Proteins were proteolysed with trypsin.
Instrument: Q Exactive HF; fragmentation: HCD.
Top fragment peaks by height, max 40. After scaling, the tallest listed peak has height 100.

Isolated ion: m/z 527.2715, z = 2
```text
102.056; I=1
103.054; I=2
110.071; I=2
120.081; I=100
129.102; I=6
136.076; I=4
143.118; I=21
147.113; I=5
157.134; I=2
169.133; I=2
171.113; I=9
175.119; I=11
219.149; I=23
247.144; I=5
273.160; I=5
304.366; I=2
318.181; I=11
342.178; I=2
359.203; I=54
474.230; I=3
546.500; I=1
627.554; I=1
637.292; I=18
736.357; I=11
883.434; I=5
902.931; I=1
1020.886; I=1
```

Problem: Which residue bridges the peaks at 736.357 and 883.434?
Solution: The step is 147.077; phenylalanine (F) has residue mass 147.068 and matches it.

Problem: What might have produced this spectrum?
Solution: GLFVYDPSR (secure)

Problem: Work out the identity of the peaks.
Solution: 120.081 Imm-F; 136.076 Imm-Y; 143.118 a2; 171.113 b2; 175.119 y1; 219.149 internal FV-28; 247.144 internal FV; 318.181 b3; 342.178 y3-17; 359.203 y3; 474.230 y4; 637.292 y5; 736.357 y6; 883.434 y7

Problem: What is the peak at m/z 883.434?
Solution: m/z 883.434, ion y7, the last 7 residues (FVYDPSR), charge 1+.